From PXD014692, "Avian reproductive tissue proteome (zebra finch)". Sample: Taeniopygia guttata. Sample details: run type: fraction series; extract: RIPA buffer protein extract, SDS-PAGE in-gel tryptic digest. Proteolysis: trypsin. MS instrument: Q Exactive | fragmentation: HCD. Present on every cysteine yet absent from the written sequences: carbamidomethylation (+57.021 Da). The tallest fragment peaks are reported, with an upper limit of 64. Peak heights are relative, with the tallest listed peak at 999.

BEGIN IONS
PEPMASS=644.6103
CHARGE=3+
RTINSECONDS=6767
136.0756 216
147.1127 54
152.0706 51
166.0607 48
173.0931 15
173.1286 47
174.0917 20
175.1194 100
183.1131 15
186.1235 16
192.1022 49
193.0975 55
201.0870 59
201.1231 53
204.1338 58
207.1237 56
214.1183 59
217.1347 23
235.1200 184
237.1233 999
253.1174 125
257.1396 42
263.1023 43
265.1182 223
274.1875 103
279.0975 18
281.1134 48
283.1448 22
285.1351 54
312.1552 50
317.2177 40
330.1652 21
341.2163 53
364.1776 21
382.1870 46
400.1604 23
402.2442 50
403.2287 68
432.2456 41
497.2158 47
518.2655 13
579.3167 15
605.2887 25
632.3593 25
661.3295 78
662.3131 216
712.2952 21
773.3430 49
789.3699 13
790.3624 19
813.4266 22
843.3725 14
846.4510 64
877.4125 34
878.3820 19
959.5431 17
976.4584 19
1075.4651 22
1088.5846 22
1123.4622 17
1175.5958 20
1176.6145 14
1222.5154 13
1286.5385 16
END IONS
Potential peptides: {"TYFPHFDM[Oxidation]SQGSDQ[Deamidated]VR": 0.95}
Calculated monoisotopic mass: 1930.8156 Da
Explained intensity: 64%
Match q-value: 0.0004
From protein: Hemoglobin alpha, subunit D (HBAD, A0A674HCY7)
Location: 41-56
Organism: Taeniopygia guttata
Neutral mass: 1930.809 Da
Marked peaks: 175.12 y1 | 274.19 y2 | 403.23 y3 | 518.27 y4 | 605.29 y5 | 662.31 y6 | 790.36 y7 | 877.41 y8 | 1286.54 y11 | 712.30 y12++ | 265.12 b2 | 773.34 y7-NH3 | 1075.47 y10-CH4SO | 237.12 a2 | 207.12 PH-CO internal | 235.12 PH internal | 257.14 HF-CO internal | 263.10 FD internal | 285.14 HF internal | 382.19 FPH internal | 400.16 HFD internal | 497.22 PHFD internal | 136.08 immonium Y